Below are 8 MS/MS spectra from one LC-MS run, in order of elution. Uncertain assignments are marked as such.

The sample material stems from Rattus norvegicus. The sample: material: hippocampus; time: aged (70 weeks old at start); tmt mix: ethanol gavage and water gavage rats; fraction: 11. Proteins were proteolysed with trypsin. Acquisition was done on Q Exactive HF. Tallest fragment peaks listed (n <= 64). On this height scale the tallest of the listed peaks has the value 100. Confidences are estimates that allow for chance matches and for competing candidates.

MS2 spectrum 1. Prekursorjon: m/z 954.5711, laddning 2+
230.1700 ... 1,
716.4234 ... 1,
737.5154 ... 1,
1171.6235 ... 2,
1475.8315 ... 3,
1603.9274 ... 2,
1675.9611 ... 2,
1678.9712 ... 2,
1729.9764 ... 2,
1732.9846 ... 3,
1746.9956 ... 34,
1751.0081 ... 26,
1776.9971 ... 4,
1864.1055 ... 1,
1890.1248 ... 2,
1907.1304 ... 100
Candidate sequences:
  [TMTpro]-K[TMTpro]GPATESVGK[TMTpro] plus a sodium ion in place of a proton (+21.982 Da), site not determined: tentative
Precursor neutral mass: 1907.128 Da
Fragment ions:
y9: 1171.62
b1: 737.52

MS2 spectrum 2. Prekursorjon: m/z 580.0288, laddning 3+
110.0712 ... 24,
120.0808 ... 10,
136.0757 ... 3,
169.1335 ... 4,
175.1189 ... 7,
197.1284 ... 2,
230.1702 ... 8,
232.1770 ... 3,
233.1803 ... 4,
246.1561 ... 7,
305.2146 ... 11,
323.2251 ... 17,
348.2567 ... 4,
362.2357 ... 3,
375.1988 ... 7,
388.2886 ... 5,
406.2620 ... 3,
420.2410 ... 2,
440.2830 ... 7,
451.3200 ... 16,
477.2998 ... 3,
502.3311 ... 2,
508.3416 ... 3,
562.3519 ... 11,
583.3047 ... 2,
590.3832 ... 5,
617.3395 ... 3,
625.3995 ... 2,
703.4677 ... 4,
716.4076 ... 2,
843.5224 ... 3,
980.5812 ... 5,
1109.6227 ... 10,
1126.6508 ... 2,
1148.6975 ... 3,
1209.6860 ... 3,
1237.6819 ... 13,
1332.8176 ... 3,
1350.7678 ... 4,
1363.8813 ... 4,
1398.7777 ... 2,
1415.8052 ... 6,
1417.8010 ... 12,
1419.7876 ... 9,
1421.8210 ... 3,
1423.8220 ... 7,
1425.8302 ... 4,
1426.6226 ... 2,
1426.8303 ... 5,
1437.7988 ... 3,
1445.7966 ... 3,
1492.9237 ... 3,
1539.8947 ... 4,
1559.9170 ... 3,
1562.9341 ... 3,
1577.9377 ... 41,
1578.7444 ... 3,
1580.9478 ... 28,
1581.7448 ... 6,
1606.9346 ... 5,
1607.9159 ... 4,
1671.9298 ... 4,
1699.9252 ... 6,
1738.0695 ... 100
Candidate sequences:
  [TMTpro]-TAILIK[TMTpro]DEAR: fairly confident
Elemental formula: C65[13C]14H138N16[15N]4O22
Error: +0.0 ppm
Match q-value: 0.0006
Precursor neutral mass: 1737.065 Da
Fragment ions:
y1: 175.12
y2: 246.16
y3: 375.20
y7: 1148.70
y9: 1332.82
b1: 406.26
b2: 477.30
b3: 590.38
b4: 703.47
b7: 1363.88
b8: 1492.92
precursor: 1738.07
tag ion: 305.21

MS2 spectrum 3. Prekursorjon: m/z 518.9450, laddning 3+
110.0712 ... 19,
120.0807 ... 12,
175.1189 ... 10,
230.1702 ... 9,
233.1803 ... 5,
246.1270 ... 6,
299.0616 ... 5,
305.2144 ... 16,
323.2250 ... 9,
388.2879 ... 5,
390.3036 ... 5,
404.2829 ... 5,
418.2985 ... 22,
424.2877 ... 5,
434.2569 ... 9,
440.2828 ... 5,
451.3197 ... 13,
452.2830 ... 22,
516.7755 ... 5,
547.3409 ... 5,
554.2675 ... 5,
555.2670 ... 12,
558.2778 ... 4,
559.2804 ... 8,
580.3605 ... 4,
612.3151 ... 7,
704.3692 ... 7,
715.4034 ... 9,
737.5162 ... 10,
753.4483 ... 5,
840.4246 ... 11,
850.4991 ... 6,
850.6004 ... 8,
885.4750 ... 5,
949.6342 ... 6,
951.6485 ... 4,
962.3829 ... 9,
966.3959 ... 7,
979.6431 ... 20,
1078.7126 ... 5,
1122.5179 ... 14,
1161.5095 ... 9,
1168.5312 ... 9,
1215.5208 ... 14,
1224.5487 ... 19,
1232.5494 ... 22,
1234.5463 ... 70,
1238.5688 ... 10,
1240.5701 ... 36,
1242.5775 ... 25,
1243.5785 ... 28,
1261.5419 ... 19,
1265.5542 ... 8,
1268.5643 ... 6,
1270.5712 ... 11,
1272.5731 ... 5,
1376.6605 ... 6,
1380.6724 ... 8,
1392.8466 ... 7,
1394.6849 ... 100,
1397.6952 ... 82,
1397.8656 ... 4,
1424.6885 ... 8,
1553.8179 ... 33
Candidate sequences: none found
Precursor neutral mass: 1553.813 Da

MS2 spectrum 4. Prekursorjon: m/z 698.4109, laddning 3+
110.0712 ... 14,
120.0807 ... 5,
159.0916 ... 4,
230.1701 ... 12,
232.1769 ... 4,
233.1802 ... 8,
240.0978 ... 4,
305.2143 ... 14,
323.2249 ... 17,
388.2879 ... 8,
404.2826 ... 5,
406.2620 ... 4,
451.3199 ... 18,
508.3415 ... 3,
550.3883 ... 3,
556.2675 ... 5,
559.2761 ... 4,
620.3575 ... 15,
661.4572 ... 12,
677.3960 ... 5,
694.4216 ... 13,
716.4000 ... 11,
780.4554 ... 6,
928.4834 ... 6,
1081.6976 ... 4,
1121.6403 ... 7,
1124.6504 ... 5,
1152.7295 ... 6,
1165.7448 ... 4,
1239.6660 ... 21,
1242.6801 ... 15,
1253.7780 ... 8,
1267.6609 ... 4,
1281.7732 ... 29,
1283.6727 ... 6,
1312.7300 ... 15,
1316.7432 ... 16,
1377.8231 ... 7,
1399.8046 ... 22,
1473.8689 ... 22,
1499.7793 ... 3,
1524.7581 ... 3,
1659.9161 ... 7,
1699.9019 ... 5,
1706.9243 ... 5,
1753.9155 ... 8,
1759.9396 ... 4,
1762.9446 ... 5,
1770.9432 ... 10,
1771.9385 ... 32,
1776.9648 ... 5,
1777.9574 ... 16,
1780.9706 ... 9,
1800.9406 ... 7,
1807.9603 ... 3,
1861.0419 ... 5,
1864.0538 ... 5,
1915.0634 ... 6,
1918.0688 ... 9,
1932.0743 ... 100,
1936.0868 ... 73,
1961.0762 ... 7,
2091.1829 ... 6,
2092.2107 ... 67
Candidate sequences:
  [TMTpro]-TVDLK[TMTpro]PDWGK[TMTpro] plus a sodium ion in place of a proton (+21.982 Da), site not determined: tentative
Precursor neutral mass: 2092.211 Da
Fragment ions:
y1: 451.32
y2: 508.34
y3: 694.42
y5: 928.48
y7: 1473.87
b1: 406.26
b3: 620.36
b5: 1165.74
b7: 1399.80
y3-NH3: 677.40
W immonium: 159.09
tag ion: 305.21

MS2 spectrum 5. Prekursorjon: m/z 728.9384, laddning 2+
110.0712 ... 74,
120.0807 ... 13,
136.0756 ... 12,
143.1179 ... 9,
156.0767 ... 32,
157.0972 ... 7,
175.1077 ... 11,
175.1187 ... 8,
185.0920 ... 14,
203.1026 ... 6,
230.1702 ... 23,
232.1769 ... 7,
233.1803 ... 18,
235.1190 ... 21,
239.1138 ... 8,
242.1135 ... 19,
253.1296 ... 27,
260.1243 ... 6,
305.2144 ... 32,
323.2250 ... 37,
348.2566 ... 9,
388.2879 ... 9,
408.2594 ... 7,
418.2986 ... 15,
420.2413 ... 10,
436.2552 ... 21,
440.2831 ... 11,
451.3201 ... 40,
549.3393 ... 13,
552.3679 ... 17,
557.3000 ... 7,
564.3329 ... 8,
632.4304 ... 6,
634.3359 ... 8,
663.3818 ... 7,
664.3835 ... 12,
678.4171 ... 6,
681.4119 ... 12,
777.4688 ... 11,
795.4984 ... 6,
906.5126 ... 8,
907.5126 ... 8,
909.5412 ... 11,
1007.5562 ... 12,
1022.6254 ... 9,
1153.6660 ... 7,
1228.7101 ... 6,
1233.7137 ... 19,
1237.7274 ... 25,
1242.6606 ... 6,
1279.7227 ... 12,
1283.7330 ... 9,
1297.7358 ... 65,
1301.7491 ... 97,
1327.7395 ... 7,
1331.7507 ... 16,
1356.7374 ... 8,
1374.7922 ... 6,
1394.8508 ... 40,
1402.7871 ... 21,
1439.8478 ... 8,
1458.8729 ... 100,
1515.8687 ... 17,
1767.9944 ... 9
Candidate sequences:
  [TMTpro]-MINLETK[TMTpro]: leaning
Precursor neutral mass: 1455.862 Da
Fragment ions:
y1: 451.32
y2: 552.37
y3: 681.41
b1: 436.26
b2: 549.34
b3: 663.38
y3-NH3: 664.38
y4-NH3: 777.47
a1: 408.26
tag ion: 305.21

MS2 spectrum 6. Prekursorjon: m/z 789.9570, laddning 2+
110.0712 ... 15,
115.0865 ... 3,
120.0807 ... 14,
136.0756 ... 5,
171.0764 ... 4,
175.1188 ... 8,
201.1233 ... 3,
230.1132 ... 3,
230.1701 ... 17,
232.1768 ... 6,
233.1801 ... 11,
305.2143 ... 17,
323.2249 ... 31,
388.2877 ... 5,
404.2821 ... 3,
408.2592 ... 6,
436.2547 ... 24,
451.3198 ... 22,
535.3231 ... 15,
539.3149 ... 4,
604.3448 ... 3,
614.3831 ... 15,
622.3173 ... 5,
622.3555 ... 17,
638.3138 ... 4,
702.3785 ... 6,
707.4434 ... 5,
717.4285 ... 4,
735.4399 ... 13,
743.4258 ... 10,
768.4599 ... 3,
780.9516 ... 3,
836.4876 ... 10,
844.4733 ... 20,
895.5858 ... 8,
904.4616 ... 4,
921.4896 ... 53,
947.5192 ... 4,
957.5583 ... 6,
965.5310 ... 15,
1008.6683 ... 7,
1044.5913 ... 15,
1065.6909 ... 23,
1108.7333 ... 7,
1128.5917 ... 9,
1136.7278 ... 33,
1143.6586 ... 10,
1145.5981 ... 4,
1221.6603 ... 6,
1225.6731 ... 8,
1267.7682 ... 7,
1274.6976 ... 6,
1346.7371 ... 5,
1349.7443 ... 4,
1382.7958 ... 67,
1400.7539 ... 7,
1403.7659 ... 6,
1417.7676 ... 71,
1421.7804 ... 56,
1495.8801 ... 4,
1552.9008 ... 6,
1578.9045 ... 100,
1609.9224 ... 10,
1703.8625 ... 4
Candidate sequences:
  [TMTpro]-MVSITEYK[TMTpro]: confident
Elemental formula: C59[13C]14H121N11[15N]4O20S
Error: +0.7 ppm
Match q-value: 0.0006
Organism: Rattus norvegicus
Precursor neutral mass: 1577.899 Da
Fragment ions:
y1: 451.32
y2: 614.38
y3: 743.43
y4: 844.47
y5: 957.56
y6: 1044.59
y7: 1143.66
b1: 436.25
b2: 535.32
b3: 622.36
b4: 735.44
b5: 836.49
b6: 965.53
b7: 1128.59
b3-H2O: 604.34
b4-H2O: 717.43
b6-H2O: 947.52
a1: 408.26
a4: 707.44
precursor-H2O^2: 780.95
precursor: 1578.90
Y immonium: 136.08
tag ion: 305.21

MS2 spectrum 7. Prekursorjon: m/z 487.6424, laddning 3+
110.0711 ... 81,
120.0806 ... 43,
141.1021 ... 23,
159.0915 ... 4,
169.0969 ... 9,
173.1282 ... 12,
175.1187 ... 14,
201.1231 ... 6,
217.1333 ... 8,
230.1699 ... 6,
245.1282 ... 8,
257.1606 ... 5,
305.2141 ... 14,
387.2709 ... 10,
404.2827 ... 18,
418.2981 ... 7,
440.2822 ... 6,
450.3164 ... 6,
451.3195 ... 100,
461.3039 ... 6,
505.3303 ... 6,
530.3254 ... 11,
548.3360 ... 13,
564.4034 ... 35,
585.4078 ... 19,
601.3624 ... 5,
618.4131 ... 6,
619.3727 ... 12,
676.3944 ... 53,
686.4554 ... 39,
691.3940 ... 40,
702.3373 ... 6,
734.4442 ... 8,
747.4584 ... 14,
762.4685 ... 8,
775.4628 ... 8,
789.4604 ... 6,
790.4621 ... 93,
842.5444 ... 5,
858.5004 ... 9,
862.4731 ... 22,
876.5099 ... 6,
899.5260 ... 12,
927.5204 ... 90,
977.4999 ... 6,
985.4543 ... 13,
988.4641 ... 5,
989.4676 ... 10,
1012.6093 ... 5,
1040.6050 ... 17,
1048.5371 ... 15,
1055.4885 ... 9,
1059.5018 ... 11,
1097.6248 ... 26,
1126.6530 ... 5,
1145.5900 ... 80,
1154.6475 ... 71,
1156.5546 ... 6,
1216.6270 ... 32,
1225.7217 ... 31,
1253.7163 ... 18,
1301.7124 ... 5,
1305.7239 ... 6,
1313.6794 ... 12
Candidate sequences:
  [TMTpro]-VGSAGVTVVIVR: confident
Elemental formula: C59[13C]7H118N16[15N]2O18
Error: +0.5 ppm
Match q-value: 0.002
Precursor neutral mass: 1459.905 Da
Fragment ions:
y1: 175.12
y3: 387.27
y5: 585.41
y6: 686.46
y8: 842.54
b1: 404.28
b2: 461.30
b3: 548.34
b4: 619.37
b5: 676.39
b6: 775.46
b7: 876.51
y2-NH3: 257.16
y11-NH3: 1040.61
b3-H2O: 530.33
b4-H2O: 601.36
b7-H2O: 858.50
tag ion: 305.21

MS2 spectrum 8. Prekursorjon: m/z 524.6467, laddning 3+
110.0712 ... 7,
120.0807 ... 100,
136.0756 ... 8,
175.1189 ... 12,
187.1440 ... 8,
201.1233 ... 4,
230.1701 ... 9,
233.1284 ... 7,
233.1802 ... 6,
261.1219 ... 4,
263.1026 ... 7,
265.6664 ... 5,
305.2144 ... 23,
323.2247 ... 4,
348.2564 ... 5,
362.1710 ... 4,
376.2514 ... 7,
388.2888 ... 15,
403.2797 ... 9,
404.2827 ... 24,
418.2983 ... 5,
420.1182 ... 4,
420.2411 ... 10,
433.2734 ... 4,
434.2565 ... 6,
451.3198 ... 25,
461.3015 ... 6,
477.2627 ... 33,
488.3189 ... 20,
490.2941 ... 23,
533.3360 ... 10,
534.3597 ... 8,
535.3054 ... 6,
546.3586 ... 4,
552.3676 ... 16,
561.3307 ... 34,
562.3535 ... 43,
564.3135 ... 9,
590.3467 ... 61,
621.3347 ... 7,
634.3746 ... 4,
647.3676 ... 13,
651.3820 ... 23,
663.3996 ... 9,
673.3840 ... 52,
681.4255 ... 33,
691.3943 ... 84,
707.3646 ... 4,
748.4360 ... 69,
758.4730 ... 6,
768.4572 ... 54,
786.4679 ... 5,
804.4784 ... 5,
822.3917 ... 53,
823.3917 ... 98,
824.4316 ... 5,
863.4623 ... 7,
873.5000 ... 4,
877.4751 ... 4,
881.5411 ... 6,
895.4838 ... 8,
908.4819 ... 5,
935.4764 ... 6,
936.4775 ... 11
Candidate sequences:
  [TMTpro]-DGLTIS[Dehydrated]FTK[TMTpro]: tentative
  [TMTpro]-DGLTISFT[Dehydrated]K[TMTpro]: doubtful
Localization is not certain.
Precursor neutral mass: 1570.918 Da
Fragment ions for the leading candidate:
y1: 451.32
y2: 552.37
y4: 768.46
y5: 881.54
b1: 420.24
b2: 477.26
b3: 590.35
b4: 691.39
b5: 804.48
b6: 873.50
y2-H2O: 534.36
y3-H2O: 681.43
b4-H2O: 673.38
b5-H2O: 786.47
a3: 562.35
a4: 663.40
F immonium: 120.08
tag ion: 305.21